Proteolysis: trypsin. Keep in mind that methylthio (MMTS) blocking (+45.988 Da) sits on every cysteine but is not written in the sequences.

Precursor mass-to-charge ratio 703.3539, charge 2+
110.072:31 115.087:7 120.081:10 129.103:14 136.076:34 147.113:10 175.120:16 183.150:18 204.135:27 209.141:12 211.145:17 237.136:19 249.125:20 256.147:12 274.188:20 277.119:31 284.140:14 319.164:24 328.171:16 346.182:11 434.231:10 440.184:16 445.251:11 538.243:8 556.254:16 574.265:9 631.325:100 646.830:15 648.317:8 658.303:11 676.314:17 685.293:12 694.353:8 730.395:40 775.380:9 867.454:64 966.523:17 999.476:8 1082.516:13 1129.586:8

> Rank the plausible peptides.
EFYVHVPMEVR (0.90)

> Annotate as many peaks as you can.
110.072	imm. H
120.081	imm. F
136.076	imm. Y
175.120	y1
209.141	internal-VH-CO
237.136	internal-VH
249.125	a2
274.188	y2
277.119	b2
328.171	internal-VPM
434.231	y7++
440.184	b3
631.325	y5
648.317	a5
658.303	b5-H2O
676.314	b5
694.353	precursor-H2O++
730.395	y6
775.380	b6
867.454	y7
966.523	y8
1129.586	y9

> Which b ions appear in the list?
b2, b3, b5 and b6.

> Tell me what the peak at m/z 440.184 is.
Assignment for m/z 440.184: b3, i.e. the first 3 residues (EFY), charge 1+.

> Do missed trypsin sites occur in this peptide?
It has none.